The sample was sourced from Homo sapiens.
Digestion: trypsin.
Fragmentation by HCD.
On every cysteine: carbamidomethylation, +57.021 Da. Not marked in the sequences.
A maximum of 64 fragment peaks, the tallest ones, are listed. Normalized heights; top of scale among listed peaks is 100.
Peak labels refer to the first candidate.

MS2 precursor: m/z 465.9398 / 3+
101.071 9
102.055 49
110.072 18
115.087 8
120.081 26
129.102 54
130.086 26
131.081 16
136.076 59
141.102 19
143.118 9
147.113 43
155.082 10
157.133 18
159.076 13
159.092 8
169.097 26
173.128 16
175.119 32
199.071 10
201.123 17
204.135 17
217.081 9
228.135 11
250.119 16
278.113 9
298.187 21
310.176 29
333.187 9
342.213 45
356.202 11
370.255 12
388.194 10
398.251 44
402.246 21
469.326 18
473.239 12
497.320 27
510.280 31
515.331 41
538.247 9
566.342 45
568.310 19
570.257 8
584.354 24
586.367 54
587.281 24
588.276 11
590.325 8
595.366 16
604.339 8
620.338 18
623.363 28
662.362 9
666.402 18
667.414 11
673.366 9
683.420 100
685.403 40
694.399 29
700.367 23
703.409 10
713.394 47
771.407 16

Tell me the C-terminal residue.
R (arginine).

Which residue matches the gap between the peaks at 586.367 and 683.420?
It works out to 97.053, which fits proline (P) (residue mass 97.053).

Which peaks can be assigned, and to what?
m/z 175.119: y1 +R
m/z 402.246: y3 +QV
m/z 515.331: y4 +I
m/z 586.367: y5 +A
m/z 683.420: y6 +P
m/z 342.213: y6^2
m/z 398.251: b4
m/z 497.320: b5 +V
m/z 584.354: b6 +S
m/z 713.394: b7 +E
m/z 566.342: b6-H2O
m/z 370.255: a4
m/z 469.326: a5
m/z 685.403: a7
m/z 101.071: Imm-Q
m/z 102.055: Imm-E

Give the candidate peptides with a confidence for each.
RGAIVSEPAIQVR
Estimated probability: 99%

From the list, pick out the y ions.
y1, y3, y4, y5 and y6.